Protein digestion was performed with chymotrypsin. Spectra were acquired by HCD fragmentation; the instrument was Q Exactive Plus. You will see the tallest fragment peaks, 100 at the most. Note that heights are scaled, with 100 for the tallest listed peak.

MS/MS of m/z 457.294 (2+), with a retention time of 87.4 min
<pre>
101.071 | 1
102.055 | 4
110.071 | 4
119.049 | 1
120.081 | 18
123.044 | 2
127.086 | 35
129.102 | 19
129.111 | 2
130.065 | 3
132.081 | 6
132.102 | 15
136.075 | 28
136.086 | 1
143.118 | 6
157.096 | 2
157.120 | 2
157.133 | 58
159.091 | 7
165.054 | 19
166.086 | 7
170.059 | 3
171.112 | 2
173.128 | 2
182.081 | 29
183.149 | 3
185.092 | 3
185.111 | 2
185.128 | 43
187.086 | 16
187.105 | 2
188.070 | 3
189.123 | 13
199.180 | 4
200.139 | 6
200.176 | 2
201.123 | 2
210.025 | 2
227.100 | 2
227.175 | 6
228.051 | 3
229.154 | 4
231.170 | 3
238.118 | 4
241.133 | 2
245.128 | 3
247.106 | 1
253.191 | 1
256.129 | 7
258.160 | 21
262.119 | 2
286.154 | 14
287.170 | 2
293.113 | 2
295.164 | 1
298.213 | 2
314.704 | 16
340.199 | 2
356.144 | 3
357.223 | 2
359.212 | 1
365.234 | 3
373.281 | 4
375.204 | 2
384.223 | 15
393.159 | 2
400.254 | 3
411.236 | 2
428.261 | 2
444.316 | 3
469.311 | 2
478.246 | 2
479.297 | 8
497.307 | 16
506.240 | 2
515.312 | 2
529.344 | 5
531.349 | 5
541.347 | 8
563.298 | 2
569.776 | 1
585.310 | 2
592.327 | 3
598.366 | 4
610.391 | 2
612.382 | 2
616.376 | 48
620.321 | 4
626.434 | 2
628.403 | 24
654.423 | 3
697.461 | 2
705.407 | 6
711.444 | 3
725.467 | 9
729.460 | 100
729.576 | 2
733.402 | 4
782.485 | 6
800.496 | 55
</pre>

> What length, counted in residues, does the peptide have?
The peptide is 9 residues long.

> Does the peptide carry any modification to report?
Modifications to report: none.

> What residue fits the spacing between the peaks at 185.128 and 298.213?
The distance between the peaks is 113.085, which fits the residue mass of leucine or isoleucine (L/I), 113.084.

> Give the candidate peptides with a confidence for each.
LALSRIAGL (confidence 0.99)

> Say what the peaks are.
y1 +L 132.102, y2 +G 189.123, y5 +RIA 529.344, y6 +S 616.376, y7 +L 729.460, y7++ 365.234, y8 +A 800.496, b2 +LA 185.128, b3 +L 298.213, b5 +SR 541.347, b6 +I 654.423, b7 +A 725.467, b8 +G 782.485, y2-H2O 171.112, y6-H2O 598.366, y7-H2O 711.444, a2 157.133, a6 626.434, int LS-CO 173.128, int LS 201.123, int LSR 357.223, int ALSR 428.261

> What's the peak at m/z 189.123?
The signal at m/z 189.123 corresponds to y2, namely the last 2 residues (GL), charge 1+.

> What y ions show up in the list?
y1, y2, y5, y6, y7 and y8.

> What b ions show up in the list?
b2, b3, b5, b6, b7 and b8.

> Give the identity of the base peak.
The peak at m/z 729.460 is y7: the last 7 residues (LSRIAGL), charge 1+.